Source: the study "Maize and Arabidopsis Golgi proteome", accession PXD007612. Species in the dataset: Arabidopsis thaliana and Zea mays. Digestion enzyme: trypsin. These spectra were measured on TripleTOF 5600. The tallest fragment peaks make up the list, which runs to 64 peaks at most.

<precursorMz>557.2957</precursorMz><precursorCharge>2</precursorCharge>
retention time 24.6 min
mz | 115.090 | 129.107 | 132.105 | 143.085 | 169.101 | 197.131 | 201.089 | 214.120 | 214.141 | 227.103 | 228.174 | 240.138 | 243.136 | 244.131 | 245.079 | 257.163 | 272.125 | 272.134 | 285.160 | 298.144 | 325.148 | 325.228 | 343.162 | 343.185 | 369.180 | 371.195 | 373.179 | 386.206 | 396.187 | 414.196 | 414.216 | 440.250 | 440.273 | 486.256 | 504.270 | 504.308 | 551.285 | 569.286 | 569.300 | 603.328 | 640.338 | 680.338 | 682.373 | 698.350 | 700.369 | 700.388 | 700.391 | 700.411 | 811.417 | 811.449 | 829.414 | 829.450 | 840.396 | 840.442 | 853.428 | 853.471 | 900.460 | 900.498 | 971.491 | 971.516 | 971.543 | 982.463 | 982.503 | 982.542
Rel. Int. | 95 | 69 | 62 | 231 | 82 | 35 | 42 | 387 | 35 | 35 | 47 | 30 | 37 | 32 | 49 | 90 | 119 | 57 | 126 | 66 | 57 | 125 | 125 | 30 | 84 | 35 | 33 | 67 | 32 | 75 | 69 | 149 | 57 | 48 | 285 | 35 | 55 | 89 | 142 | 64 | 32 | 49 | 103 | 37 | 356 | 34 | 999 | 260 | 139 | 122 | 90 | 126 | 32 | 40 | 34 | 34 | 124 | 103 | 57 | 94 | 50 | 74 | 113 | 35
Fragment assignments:
mz,ion
132.105,y1
504.270,y4
603.328,y5
700.388,y6
829.414,y7
900.460,y8
971.516,y9
486.256,y9(2+)
143.085,b2
214.120,b3
285.160,b4
414.196,b5
853.428,b9
982.503,b10
243.136,y2-H2O
682.373,y6-H2O
811.417,y7-H2O
396.187,b5-H2O
115.090,a2
257.163,a4
386.206,a5
272.125,internal-AAE
298.144,internal-AEP
325.228,internal-PVK
343.162,internal-AAAE
369.180,internal-AAEP
373.179,internal-KDE
440.250,internal-PVKD
569.300,internal-PVKDE
Sequence: AAAAEPVKDEL - very high
Formula: C48H80N12O18; Precursor mass error: +4.9 ppm; Intensity explained: 49%; Backbone bonds with an ion: 8 of 10; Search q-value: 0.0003; Precursor neutral mass: 1112.577 Da; Residues the ladder does not order: K8-D9